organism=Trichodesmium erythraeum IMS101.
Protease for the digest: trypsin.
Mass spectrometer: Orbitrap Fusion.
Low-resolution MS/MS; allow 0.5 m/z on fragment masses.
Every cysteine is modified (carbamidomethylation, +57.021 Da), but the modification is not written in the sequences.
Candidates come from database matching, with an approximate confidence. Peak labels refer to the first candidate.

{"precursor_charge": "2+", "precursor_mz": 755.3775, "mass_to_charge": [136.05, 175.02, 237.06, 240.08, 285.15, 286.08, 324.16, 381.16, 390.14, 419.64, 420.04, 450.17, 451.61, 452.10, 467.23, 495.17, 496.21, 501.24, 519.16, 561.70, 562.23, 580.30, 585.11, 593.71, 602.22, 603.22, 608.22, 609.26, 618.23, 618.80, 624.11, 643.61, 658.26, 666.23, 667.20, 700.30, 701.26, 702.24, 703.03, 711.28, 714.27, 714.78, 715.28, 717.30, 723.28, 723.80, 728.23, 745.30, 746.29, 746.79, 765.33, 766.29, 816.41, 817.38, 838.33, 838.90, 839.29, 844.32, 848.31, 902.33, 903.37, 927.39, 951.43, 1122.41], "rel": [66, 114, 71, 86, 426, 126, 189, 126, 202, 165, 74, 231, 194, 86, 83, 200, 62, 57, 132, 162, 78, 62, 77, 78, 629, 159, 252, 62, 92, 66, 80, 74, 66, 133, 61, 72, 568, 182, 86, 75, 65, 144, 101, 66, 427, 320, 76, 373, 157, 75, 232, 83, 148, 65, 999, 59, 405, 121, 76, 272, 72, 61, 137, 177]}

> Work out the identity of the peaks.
[(175.02, "y1"), (390.14, "y3"), (519.16, "y4"), (666.23, "y5"), (765.33, "y6"), (902.33, "y7"), (451.61, "y7^2+"), (593.71, "y10^2+"), (324.16, "b3"), (381.16, "b4"), (495.17, "b5"), (608.22, "b6"), (745.30, "b7"), (844.32, "b8"), (285.15, "y2-18"), (501.24, "y4-18"), (728.23, "b7-17"), (467.23, "a5"), (580.30, "a6"), (717.30, "a7"), (816.41, "a8"), (496.21, "b5 isotope"), (609.26, "b6 isotope"), (667.20, "y5 isotope"), (766.29, "y6 isotope"), (903.37, "y7 isotope")]

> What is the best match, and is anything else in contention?
[Gln->pyro-Glu]-QVLGNIHVM[Oxidation]ESQR
Probability correct: 0.99
Alternatives: none

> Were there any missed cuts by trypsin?
The peptide contains none.

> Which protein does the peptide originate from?
Phycobilisome linker polypeptide (Tery_4105, Q10XB1), residues 32 to 44.

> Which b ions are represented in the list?
b3, b4, b5, b6, b7 and b8.

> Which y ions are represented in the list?
y1, y3, y4, y5, y6, y7 and y10.